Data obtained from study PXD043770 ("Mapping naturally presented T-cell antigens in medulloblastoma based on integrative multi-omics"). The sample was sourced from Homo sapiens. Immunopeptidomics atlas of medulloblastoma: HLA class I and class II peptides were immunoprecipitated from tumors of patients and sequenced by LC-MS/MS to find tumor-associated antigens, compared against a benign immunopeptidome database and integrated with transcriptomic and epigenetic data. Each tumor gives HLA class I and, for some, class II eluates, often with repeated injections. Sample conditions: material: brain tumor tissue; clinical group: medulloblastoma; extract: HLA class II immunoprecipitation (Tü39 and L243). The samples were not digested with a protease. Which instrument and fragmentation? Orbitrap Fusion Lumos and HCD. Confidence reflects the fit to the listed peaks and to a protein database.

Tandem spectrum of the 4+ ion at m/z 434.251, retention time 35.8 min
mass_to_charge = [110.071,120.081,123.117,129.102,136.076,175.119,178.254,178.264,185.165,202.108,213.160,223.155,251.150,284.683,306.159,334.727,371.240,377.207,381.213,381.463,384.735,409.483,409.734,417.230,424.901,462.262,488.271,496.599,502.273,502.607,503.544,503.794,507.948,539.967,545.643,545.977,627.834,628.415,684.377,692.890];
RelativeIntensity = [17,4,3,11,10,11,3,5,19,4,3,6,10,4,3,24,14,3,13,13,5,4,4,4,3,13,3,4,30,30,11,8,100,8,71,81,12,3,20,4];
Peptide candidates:
1) VLHLLRYRNWHAR [90%]
Elemental formula: C80H124N28O16 | Explained intensity: 69% | Backbone bonds with an ion: 4 of 12 | Protein: Calsyntenin-1 (CLSTN1, O94985) | Protein positions: 771-783 | Protein's organism: Homo sapiens | Measured neutral mass: 1732.975 Da | Order not shown by the fragments: L4-A12
Fragment annotation:
175.119  y1 +R
692.890  y10++
462.262  y10+++
507.948  y11+++ +H
381.213  y11++++
545.643  y12+++ +L
409.483  y12++++
213.160  b2 +VL
627.834  y9-NH3++
684.377  y10-NH3++
185.165  a2
223.155  internal LH-CO
251.150  internal LH
110.071  imm H
136.076  imm Y
381.463  y11++++ iso1
409.734  y12++++ iso1
545.977  y12+++ iso1